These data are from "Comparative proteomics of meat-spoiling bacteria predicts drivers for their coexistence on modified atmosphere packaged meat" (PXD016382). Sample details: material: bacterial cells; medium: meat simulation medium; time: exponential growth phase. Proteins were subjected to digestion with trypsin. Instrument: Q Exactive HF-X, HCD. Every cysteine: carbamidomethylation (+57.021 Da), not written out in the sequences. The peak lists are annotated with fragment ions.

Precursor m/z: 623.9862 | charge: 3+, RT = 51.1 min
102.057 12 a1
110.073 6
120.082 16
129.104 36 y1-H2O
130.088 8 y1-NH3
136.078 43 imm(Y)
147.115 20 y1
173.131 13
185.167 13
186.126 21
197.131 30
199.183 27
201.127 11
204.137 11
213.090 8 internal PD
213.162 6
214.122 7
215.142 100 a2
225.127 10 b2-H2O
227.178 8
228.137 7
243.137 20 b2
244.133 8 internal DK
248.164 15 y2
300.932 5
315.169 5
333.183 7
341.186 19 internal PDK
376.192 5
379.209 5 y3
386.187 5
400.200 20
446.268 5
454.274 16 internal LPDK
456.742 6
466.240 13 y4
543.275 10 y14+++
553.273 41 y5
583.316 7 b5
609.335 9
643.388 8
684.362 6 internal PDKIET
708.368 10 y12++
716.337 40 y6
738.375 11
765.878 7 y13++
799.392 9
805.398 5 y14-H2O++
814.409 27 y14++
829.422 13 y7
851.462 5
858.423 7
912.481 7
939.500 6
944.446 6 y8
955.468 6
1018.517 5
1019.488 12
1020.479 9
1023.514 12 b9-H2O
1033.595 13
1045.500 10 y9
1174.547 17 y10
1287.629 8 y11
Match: ELPDKIETDLYSSMTK
Assignment confidence: almost certain
Alternatives: none in contention
Formula: C81H132N18O30S | Mass error: +15.5 ppm | Bond coverage: 14 of 15